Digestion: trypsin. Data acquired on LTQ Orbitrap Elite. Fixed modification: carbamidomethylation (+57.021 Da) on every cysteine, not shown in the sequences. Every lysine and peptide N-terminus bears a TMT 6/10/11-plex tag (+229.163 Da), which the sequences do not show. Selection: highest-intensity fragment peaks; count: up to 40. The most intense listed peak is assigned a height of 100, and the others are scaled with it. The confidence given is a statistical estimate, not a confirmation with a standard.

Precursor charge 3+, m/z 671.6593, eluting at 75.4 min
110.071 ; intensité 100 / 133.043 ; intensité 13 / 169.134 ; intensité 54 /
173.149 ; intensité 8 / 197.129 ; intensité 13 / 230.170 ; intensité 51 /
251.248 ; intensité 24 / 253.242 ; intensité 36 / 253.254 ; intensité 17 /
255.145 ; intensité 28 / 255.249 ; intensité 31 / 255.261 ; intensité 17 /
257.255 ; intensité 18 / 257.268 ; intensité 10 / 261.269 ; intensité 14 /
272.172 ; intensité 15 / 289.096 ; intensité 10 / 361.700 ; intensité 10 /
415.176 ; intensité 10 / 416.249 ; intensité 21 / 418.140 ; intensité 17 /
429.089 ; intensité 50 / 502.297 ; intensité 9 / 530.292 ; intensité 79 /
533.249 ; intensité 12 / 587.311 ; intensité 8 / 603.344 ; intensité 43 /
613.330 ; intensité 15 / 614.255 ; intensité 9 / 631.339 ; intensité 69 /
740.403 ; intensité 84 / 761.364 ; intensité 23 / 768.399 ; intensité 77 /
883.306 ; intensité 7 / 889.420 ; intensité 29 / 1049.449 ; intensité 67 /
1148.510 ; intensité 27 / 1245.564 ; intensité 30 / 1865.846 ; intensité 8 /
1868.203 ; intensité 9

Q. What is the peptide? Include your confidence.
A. WNTHPVCQEVTCPR
Chance of being right: 0.99
Competing matches: -

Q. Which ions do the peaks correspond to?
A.
m/z 110.071: H immonium
m/z 133.043: C(cam) immonium
m/z 169.134: int PV-CO
m/z 197.129: int PV
m/z 230.170: tag ion
m/z 255.145: y2-NH3
m/z 272.172: y2
m/z 289.096: int CQ
m/z 415.176: y3-NH3
m/z 416.249: b1
m/z 418.140: int CQE
m/z 502.297: a2
m/z 530.292: b2
m/z 533.249: y4
m/z 603.344: a3
m/z 613.330: b3-H2O
m/z 614.255: int PVCQE
m/z 631.339: b3
m/z 740.403: a4
m/z 761.364: y6
m/z 768.399: b4
m/z 889.420: y7
m/z 1049.449: y8
m/z 1148.510: y9
m/z 1245.564: y10

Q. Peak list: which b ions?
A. b1, b2, b3 and b4.